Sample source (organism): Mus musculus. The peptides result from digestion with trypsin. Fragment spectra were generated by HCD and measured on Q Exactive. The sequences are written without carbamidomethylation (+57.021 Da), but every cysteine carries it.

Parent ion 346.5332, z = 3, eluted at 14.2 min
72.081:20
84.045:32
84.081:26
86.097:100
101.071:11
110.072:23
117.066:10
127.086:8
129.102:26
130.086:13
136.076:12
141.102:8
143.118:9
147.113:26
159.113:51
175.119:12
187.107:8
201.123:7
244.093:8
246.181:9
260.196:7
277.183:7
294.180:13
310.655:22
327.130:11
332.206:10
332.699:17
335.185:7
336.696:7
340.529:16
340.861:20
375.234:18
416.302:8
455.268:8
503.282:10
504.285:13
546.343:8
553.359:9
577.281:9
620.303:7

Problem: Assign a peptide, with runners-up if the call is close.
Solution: QDIQHLRK (confidence 99%)

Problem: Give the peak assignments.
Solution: [(147.113, "y1+"), (416.302, "y3+"), (553.359, "y4+"), (277.183, "y4++"), (455.268, "y7++"), (244.093, "b2+"), (129.102, "y1-H2O+"), (130.086, "y1-NH3+"), (332.699, "y5-NH3++"), (101.071, "a1+"), (340.529, "p-H2O+++"), (340.861, "p-NH3+++"), (84.045, "imm(Q-NH3)"), (84.081, "imm(K-NH3)"), (86.097, "imm(L/I)"), (110.072, "imm(H)")]

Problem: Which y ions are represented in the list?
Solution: y1, y3, y4 and y7.